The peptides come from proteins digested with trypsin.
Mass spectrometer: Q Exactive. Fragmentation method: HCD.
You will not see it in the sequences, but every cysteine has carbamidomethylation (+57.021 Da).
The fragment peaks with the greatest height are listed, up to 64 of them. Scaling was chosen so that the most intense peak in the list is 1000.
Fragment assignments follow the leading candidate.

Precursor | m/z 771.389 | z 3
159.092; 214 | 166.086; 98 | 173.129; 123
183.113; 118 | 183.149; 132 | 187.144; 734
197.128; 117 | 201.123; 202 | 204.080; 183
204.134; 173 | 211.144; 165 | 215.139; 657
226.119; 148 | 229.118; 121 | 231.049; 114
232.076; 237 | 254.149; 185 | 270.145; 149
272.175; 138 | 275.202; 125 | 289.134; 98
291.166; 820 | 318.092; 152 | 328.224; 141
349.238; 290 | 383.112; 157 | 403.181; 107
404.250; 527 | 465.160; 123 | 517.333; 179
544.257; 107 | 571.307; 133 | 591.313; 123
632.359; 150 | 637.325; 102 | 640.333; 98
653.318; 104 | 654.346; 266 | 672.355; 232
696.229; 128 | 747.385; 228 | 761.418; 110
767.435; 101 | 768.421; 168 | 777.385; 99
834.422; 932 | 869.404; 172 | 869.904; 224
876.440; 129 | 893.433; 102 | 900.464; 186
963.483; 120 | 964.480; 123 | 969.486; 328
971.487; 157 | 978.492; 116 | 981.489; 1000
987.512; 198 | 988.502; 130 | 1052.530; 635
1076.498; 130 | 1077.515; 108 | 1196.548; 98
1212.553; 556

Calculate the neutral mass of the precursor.
Neutral mass = 3 × (m/z − 1.00728) = 2311.145 Da.

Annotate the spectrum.
y2 (204.13); y3 (291.17); y4 (404.25); y5 (517.33); y6 (632.36); y7 (747.39); y8 (834.42); y9 (981.49); y10 (1052.53); y11 (1212.55); b2 (215.14); b3 (328.22); b5 (571.31); b6 (672.36); b8 (900.46); b9 (987.51); y9-H2O (963.48); b2-H2O (197.13); b6-H2O (654.35); b7-H2O (767.44); b7-NH3 (768.42); b9-H2O (969.49); a2 (187.14); internal-SI-CO (173.13); internal-SI-H2O (183.11); internal-SI (201.12); internal-CA-CO (204.08); internal-LD (229.12); internal-CA (232.08); internal-SDD (318.09); internal-FSDD (465.16); y9-H2O isotope (964.48)

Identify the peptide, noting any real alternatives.
TLIENTLDSICAFSDDIISGK
Certainty: highly likely, 90%

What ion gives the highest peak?
You are looking at y9 at m/z 981.489, which corresponds to the last 9 residues (FSDDIISGK), charge 1+.

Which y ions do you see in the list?
y2, y3, y4, y5, y6, y7, y8, y9, y10 and y11.

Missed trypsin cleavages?
None.